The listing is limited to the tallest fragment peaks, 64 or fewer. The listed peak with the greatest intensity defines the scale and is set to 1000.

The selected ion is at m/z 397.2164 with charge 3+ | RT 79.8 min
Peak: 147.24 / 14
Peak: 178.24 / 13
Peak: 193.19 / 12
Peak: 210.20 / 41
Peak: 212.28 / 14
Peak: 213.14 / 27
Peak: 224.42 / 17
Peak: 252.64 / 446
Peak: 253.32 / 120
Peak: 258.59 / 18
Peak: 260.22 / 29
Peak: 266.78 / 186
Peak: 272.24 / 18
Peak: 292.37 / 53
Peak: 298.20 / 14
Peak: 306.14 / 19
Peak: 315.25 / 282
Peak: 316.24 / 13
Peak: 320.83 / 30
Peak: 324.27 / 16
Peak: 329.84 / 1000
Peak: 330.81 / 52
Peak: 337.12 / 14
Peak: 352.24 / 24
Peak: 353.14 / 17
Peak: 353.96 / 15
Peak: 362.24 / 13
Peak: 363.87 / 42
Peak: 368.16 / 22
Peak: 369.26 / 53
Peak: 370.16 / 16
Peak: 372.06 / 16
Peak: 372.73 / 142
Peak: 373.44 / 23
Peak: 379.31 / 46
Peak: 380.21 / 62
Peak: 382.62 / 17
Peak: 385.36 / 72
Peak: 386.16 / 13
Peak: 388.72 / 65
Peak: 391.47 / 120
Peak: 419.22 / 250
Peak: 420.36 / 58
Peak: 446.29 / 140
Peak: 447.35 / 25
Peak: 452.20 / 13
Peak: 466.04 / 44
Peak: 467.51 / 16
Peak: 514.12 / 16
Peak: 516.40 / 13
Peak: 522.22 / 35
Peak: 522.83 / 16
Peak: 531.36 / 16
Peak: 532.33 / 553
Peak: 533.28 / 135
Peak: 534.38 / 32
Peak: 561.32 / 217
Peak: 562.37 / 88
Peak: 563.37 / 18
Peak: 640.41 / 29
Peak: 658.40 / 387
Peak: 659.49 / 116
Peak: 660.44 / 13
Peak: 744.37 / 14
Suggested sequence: FRDLPDWIK
Posterior probability: 99%
PTMs: none
Formula: C57H84N14O14
Theoretical neutral mass: 1188.6291 Da
Mass error: -1.5 ppm
Cleavages seen: 5 of 8
Source protein: tRNA uridine(34) hydroxylase (trhO, A6QKH7)
Location: 154-162
Precursor neutral mass: 1188.627 Da
Marked peaks: 260.22 [y2] | 446.29 [y3] | 561.32 [y4] | 658.40 [y5] | 329.84 [y5(2+)] | 419.22 [b3] | 210.20 [b3(2+)] | 532.33 [b4] | 266.78 [b4(2+)] | 315.25 [b5(2+)] | 372.73 [b6(2+)] | 640.41 [y5-H2O] | 320.83 [y5-H2O(2+)] | 391.47 [precursor-H2O(3+)] | 420.36 [b3 13C] | 447.35 [y3 13C] | 533.28 [b4 13C] | 562.37 [y4 13C] | 659.49 [y5 13C]

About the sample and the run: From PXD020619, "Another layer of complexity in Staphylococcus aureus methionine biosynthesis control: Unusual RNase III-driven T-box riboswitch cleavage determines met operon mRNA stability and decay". Biological source: Staphylococcus aureus subsp. aureus str. Newman. Experimental condition: strain: Newman; material: cells; medium: chemically defined medium without methionine; treatment: methionine addition after methionine deprivation; dose: 10 mM methionine; time: 60 min after methionine addition; method: Orbitrap Elite, label-free. Proteolytic enzyme: trypsin. Fragmentation by CID. The fragment scans are low resolution (about ±0.5 m/z).